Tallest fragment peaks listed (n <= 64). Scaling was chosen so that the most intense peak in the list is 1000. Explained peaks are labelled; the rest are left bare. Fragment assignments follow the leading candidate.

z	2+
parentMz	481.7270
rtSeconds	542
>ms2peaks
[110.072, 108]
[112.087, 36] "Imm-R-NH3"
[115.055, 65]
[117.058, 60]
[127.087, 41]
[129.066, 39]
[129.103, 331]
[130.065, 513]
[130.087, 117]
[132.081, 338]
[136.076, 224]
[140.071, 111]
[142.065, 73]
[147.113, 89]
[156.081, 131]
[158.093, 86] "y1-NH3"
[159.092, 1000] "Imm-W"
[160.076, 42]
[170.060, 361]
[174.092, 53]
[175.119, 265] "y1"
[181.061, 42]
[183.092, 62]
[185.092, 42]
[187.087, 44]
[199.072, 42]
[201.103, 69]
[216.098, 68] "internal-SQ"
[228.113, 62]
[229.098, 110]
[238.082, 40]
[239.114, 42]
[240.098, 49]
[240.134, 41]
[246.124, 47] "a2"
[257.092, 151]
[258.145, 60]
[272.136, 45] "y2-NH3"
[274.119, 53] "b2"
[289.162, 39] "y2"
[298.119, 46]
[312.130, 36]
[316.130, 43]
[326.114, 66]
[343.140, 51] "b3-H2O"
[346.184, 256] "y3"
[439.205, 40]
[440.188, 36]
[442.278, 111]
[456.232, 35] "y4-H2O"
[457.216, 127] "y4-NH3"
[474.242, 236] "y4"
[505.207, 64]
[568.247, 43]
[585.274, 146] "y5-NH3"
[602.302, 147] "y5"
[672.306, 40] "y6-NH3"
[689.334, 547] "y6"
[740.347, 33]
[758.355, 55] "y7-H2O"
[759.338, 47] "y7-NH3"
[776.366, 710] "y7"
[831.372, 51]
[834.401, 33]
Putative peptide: WSSQQGNR
ID confidence: almost certain
Runners-up: -
Mods: none
Elemental formula: C39H59N15O14
Precursor error: +3.0 ppm
Bonds covered: 7 of 7
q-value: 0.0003
Residues whose order the peaks leave open: none

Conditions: Sampled organism(s): Mus musculus. Recorded for this sample: strain: C57BL/6J; material: isolated lung alveolar type 2 cells; genotype: wild type (WT/CreERT). Digestion enzyme: trypsin. Recorded with HCD fragmentation (instrument: Q Exactive HF).